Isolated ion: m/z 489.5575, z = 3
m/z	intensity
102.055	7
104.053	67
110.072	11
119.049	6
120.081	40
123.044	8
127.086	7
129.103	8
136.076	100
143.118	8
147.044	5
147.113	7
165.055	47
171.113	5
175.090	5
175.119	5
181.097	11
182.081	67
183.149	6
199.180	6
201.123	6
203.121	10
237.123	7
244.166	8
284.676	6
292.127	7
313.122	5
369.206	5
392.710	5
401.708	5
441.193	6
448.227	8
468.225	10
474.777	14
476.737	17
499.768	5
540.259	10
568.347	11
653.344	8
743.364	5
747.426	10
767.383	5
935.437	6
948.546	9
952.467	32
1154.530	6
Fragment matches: 104.053 = imm M | 110.072 = imm H | 136.076 = imm Y | 175.090 = a2 | 182.081 = y1 | 313.122 = y2 | 441.193 = b4 | 448.227 = b8²⁺ | 468.225 = b9-NH3²⁺ | 476.737 = b9²⁺ | 540.259 = b5 | 653.344 = b6 | 767.383 = b7 | 935.437 = b9-NH3 | 952.467 = b9
Shortlist:
* AMTHVINQGMAMY - 99%
Modified residues: none | Chemical formula: C62H99N17O18S3 | Theoretical neutral mass: 1465.6516 Da | Matched intensity: 55% | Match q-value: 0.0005

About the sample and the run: The sample was taken from Mus musculus. Sample details: material: brain. Proteins were subjected to digestion with trypsin. What were the spectra measured on? Q Exactive.